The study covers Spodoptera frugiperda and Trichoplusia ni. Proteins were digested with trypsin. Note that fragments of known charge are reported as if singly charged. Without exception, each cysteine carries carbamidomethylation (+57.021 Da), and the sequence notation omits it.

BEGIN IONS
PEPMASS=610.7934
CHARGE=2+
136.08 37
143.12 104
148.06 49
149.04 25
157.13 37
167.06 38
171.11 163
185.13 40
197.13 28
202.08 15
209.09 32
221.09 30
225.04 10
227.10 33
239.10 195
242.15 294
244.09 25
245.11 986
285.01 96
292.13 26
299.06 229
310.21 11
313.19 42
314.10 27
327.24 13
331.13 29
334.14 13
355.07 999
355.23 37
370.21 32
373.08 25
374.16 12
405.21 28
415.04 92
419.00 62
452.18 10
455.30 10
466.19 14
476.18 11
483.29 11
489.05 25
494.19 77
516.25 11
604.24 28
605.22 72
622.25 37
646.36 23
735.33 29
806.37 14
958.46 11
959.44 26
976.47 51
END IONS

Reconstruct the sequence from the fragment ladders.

Precursor m/z 610.7934, charge 2+, neutral mass 1219.572 Da.

y-ion ladder, read starting at the C-terminus, from H2O plus a proton (19.018):
y1 148.06: +129.04 = E
y2 245.11: +97.05 = P
y3 374.16: +129.05 = E
Gap from the last y ion to MH+: 846.42 = unidentified residues

b ladder (N-terminus first), start = proton (1.007):
b2 171.11: +170.10 = perhaps A + V, or G + L/I (order unknown)
b3 242.15: +71.04 = A
b4 355.23: +113.08 = L/I
b5 483.29: +128.06 = Q
b6 646.36: +163.07 = Y
b? 976.47: +330.11 = unidentified residues
Interval from the last b ion to the full peptide (MH+ less H2O): 226.10 = perhaps E + P (order unknown)

The complement of y 374.16 lies 201.07 from b 646.36: perhaps N + S (order unknown)

From these steps alone: [170.10 Da]ALQY[201.07 Da]EPE. Read L as L or I.

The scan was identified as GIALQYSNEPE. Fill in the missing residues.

The gap of 170.10 is GI, calculated 170.106.
The gap of 201.07 is SN, calculated 201.075.
Calculated mass 1219.572 Da; observed 1219.572 Da.

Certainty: 99%
Matched peaks:
148.06  y1
245.11  y2
374.16  y3
171.11  b2
242.15  b3
355.23  b4
483.29  b5
646.36  b6
976.47  b9
227.10  y2-18
958.46  b9-18
959.44  b9-17
143.12  a2
327.24  a4
157.13  int. IA-28
185.13  int. IA
202.08  int. SN
244.09  int. NE
292.13  int. QY
313.19  int. ALQ
331.13  int. SNE
405.21  int. LQY
494.19  int. YSNE
136.08  immonium Y